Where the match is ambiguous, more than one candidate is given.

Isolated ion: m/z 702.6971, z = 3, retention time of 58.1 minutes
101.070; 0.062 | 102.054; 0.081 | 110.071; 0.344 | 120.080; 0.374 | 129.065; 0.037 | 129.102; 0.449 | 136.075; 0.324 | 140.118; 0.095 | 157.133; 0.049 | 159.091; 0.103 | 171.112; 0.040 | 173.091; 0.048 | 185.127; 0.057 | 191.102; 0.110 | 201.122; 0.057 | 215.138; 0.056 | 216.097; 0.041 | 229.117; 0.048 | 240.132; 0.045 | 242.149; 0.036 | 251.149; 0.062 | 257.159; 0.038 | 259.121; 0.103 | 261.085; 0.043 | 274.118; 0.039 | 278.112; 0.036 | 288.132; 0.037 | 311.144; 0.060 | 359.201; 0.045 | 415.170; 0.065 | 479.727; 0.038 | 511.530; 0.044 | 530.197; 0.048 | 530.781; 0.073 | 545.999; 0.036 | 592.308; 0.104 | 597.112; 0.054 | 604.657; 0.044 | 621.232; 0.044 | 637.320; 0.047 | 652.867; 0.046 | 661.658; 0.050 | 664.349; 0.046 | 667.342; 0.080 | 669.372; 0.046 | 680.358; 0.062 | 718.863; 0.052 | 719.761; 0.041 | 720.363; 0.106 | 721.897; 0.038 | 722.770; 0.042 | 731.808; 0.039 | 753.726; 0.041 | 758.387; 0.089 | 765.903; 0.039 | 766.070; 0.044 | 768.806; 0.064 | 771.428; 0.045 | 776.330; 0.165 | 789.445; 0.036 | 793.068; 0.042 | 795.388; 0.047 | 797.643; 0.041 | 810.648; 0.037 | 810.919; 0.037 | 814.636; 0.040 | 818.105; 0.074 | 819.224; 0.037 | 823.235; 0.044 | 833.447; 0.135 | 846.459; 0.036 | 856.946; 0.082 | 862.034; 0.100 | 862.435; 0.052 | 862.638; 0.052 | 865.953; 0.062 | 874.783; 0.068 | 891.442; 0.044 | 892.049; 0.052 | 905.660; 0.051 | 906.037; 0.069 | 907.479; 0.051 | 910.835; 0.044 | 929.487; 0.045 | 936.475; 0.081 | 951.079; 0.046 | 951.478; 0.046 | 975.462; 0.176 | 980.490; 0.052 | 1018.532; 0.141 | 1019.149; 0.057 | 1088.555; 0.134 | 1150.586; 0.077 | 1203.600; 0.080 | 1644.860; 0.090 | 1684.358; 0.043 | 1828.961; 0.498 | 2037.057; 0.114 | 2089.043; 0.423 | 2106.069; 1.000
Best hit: YNHDFVKAINAIQKSWTA
Match confidence: 0.99
Modifications: none; Monoisotopic mass: 2105.0694 Da; Share of listed intensity explained: 46%; Backbone bonds with an ion: 10 of 17; Precursor neutral mass: 2105.069 Da; Stretches of unproven order: Y1-N2, F5-V6, K7-A8, N10-A11, K14-W16, T17-A18
Labelled peaks:
- 101.070: Imm-Q
- 110.071: Imm-H
- 120.080: Imm-F
- 136.075: Imm-Y
- 159.091: Imm-W
- 173.091: y2-H2O
- 191.102: y2
- 261.085: b2-NH3
- 278.112: b2
- 415.170: b3
- 479.727: b8-NH3^2+
- 530.197: b4
- 592.308: y5
- 637.320: b11^2+
- 720.363: y6
- 776.330: b6
- 833.447: y7
- 846.459: y15^2+
- 856.946: b15-NH3^2+
- 975.462: b8
- 1018.532: y9
- 1088.555: b9
- 1828.961: y16
- 2106.069: precursor

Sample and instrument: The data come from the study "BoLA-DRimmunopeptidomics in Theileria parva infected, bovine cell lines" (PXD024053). organism=Bos taurus. Prep note: protease digestion skipped.